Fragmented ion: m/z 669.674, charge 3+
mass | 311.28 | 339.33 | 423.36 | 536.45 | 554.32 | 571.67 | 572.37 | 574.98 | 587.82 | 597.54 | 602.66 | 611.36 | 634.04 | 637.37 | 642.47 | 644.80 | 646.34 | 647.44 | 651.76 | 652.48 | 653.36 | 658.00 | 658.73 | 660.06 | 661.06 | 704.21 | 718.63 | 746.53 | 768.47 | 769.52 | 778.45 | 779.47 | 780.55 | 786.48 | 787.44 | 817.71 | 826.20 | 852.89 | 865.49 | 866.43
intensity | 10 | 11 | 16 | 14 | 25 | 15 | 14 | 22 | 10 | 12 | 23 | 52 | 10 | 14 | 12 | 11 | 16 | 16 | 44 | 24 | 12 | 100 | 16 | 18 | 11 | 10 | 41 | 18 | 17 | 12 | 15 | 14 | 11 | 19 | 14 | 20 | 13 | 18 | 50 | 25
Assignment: ENISQTINNQSLEIFEK
Est. probability: 99%
Lower-ranked matches: none in contention
Mods: none | Bonds covered: 7 of 16
Labelled peaks: [(423.36, "y3+"), (536.45, "y4+"), (778.45, "y6+"), (865.49, "y7+"), (611.36, "y10++"), (718.63, "y12++"), (826.20, "y14++"), (572.37, "b5+"), (786.48, "b7+"), (647.44, "y5-H2O+"), (768.47, "b7-H2O+"), (554.32, "y9++ or b5-H2O+"), (866.43, "y7+ M+1")]

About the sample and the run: The study's record names Bathymodiolus thermophilus and Bathymodiolus azoricus. Recorded for this sample: material: gill tissue. Protein digestion was performed with trypsin. Fragment tolerance: 0.5 m/z.